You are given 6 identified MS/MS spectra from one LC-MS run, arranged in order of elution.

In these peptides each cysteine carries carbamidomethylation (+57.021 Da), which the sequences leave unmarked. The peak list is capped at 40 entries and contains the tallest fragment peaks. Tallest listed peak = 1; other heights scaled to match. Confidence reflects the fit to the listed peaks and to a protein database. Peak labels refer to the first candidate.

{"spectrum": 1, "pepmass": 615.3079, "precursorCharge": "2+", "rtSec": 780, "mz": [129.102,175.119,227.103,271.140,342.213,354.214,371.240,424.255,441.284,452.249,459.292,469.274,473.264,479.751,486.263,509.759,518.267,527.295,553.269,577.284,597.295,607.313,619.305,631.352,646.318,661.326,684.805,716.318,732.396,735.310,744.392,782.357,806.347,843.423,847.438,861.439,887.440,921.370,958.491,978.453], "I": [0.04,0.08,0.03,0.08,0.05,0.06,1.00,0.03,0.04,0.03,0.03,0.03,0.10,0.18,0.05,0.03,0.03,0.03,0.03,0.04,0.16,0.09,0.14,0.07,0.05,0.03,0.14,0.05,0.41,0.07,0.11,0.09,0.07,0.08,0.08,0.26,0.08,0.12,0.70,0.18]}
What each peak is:
175.119  y1
518.267  y4
631.352  y5
732.396  y6
861.439  y7
958.491  y8
479.751  y8^2+
843.423  y7-H2O
Interpretation: GDVPETLQNTR
Match probability: 0.99
Other candidates: nothing close
PTMs: none
Formula: C50H84N16O20
Calculated monoisotopic mass: 1228.6048 Da
Explained intensity: 36%
Neutral mass: 1228.601 Da

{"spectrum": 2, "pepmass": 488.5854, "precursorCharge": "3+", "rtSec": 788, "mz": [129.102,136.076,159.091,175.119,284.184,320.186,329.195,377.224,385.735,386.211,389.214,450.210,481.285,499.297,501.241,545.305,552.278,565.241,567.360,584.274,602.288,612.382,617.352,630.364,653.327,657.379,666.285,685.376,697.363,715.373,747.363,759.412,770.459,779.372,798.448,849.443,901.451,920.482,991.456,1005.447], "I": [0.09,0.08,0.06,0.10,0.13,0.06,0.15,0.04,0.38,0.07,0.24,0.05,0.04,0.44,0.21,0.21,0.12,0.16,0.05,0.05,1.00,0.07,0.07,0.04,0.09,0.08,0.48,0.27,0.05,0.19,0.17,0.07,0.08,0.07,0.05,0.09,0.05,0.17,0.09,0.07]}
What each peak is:
175.119  y1
450.210  y3
565.241  y4
666.285  y5
779.372  y6
499.297  b4
685.376  b5
798.448  b6
386.211  y3-CH4SO
501.241  y4-CH4SO
602.288  y5-CH4SO
715.373  y6-CH4SO
901.451  y7-CH4SO
481.285  b4-H2O
657.379  a5
159.091  imm(W)
Interpretation: RKVDWLTDQM[Oxidation]R
Match probability: 0.99
Other candidates: nothing close
PTMs: oxidation on M10
Formula: C62H102N20O19S
Calculated monoisotopic mass: 1462.7351 Da
Explained intensity: 55%
Neutral mass: 1462.734 Da

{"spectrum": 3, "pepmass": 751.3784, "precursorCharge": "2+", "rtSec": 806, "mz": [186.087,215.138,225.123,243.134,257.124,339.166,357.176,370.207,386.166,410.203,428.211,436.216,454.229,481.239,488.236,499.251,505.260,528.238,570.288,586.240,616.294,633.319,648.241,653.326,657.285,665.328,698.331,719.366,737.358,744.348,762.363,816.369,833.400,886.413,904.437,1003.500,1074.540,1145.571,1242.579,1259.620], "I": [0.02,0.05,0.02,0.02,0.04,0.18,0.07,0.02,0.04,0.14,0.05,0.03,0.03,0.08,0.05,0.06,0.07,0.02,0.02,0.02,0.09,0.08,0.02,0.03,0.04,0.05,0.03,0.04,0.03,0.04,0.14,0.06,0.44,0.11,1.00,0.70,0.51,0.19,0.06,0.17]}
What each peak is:
505.260  y4
633.319  y5
762.363  y6
833.400  y7
904.437  y8
1003.500  y9
1074.540  y10
1145.571  y11
1259.620  y12
243.134  b2
357.176  b3
428.211  b4
499.251  b5
488.236  y4-NH3
616.294  y5-NH3
744.348  y6-H2O
816.369  y7-NH3
886.413  y8-H2O
1242.579  y12-NH3
225.123  b2-H2O
339.166  b3-H2O
410.203  b4-H2O
481.239  b5-H2O
215.138  a2
186.087  int. NA
257.124  int. QQ
370.207  int. LNAA
386.166  int. EQQ
Interpretation: ELNAAVAAEQQETK
Match probability: 0.99
Other candidates: nothing close
PTMs: none
Formula: C62H104N18O25
Calculated monoisotopic mass: 1500.7420 Da
Explained intensity: 93%
Neutral mass: 1500.742 Da

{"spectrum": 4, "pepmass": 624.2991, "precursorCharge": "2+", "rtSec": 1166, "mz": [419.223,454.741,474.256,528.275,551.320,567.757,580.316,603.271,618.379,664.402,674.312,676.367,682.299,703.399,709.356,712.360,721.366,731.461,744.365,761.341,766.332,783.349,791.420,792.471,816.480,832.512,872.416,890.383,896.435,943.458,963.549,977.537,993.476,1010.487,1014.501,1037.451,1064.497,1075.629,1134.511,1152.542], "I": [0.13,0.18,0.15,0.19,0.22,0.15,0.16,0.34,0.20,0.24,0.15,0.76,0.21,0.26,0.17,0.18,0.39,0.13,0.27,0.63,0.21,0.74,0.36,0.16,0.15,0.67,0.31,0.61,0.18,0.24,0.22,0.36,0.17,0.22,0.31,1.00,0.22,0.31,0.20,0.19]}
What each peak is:
603.271  y5
674.312  y6
761.341  y7
890.383  y8
1037.451  y9
1134.511  y10
567.757  y10^2+
Interpretation: LPFESAPTDDR
Match probability: 0.99
Other candidates: nothing close
PTMs: none
Formula: C54H82N14O20
Calculated monoisotopic mass: 1246.5830 Da
Explained intensity: 26%
Neutral mass: 1246.584 Da

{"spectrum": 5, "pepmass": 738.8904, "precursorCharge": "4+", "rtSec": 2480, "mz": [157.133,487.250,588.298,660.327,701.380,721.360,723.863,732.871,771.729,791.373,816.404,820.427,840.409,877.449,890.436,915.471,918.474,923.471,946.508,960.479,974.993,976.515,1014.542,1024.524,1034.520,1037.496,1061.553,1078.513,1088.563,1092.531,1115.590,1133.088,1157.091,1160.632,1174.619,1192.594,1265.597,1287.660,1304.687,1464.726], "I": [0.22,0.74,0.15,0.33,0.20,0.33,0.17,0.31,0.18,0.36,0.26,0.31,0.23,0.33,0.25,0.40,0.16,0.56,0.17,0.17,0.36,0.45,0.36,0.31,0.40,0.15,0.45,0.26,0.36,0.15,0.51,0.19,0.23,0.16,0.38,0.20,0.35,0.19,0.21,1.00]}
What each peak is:
487.250  y4
588.298  y5
701.380  y6
816.404  y7
915.471  y8
1014.542  y9
1115.590  y10
1464.726  y13
732.871  y13^2+
840.409  y15^2+
974.993  y18^2+
1024.524  y19^2+
1088.563  y20^2+
1157.091  y21^2+
771.729  y21^3+
1192.594  y22^2+
923.471  y26^3+
1061.553  b11
1160.632  b12
723.863  y13-H2O^2+
1174.619  b23-NH3^2+
157.133  a2
Interpretation: ALGDVLAHQVGVISQPDHTVVDLTPQDK
Match probability: 0.99
Other candidates: nothing close
PTMs: none
Formula: C129H210N36O43
Calculated monoisotopic mass: 2951.5352 Da
Explained intensity: 62%
Neutral mass: 2951.532 Da

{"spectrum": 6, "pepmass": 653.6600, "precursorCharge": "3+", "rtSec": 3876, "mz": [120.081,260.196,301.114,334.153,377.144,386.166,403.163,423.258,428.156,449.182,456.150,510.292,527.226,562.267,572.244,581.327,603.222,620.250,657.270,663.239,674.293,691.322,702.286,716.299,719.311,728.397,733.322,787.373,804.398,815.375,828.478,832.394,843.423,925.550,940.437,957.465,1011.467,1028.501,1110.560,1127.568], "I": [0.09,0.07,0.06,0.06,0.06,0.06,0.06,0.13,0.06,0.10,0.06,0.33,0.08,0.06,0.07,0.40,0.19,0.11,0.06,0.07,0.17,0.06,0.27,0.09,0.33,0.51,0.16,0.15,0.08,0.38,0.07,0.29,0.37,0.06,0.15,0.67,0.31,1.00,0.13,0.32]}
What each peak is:
260.196  y2
423.258  y3
510.292  y4
581.327  y5
728.397  y6
843.423  y7
957.465  y8
1028.501  y9
1127.568  y10
386.166  b4
572.244  b5
719.311  b6
832.394  b7
940.437  y8-NH3
1011.467  y9-NH3
702.286  b6-NH3
815.375  b7-NH3
691.322  a6
804.398  a7
301.114  int. AND
334.153  int. WF
377.144  int. NDF
449.182  int. DWF
562.267  int. DWFL
120.081  imm(F)
Interpretation: VGNDWFLVANDFASYLK
Match probability: 0.99
Other candidates: nothing close
PTMs: none
Formula: C93H131N21O26
Calculated monoisotopic mass: 1957.9574 Da
Explained intensity: 80%
Neutral mass: 1957.958 Da

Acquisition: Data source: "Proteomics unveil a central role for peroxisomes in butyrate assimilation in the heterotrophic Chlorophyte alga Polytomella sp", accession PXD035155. This sample is of Polytomella sp. SAG 198.80 origin. The study asks which metabolic pathways let the non-photosynthetic green alga Polytomella sp. assimilate butyrate, a volatile fatty acid found in dark fermentation effluents. Cells were grown on acetate or butyrate at 1 gC/L, sampled in exponential phase and compared by label-free quantitative proteomics, with three biological replicates per carbon source. Sample details: strain: SAG 198.80; material: cells; medium: HBP medium with butyrate (1 gC/L); time: exponential growth phase. Enzyme used for proteolysis: trypsin. Analysis was carried out on Q Exactive HF.